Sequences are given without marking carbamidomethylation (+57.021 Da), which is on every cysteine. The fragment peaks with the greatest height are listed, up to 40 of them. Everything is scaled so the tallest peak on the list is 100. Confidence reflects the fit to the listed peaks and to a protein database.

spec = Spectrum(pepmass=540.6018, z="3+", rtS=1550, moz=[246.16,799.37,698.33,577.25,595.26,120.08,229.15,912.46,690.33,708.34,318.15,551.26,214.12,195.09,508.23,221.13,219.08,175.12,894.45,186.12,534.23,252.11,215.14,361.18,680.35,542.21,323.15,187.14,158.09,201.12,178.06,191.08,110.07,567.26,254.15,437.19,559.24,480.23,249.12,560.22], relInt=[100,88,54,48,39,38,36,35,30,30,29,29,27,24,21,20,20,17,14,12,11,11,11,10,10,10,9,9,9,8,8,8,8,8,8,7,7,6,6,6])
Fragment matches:
175.12	y1
246.16	y2
361.18	y3
551.26	y4
698.33	y5
799.37	y6
912.46	y7
195.09	b2
252.11	b3
323.15	b4
437.19	b6
508.23	b7
595.26	b8
708.34	b9
158.09	y1-NH3
534.23	y4-NH3
894.45	y7-H2O
577.25	b8-H2O
690.33	b9-H2O
480.23	a7
567.26	a8
187.14	int LT-CO
201.12	int SI
215.14	int LT
221.13	int TF-CO
249.12	int TF
110.07	imm. H
120.08	imm. F
Peptide call: GHGAGGASILTFW[Trp->Kynurenin]DAR, probability 90%
Modifications: oxidation to kynurenine on W13
Molecular formula: C71H106N22O22
Intensity explained: 80%
Bonds covered: 13 of 15
Neutral mass: 1618.784 Da
Order taken from the database: G1-H2

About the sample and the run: The biological source of the sample is Homo sapiens. The study asks whether elexacaftor/tezacaftor/ivacaftor (ETI) modulator therapy shifts the cystic fibrosis sputum proteome toward health. Sputum from people with cystic fibrosis was sampled before and after starting ETI and compared with sputum from healthy volunteers and with repeat samples from patients not eligible for ETI, using label-free proteomics. Enzyme: trypsin. Measured on Q Exactive HF.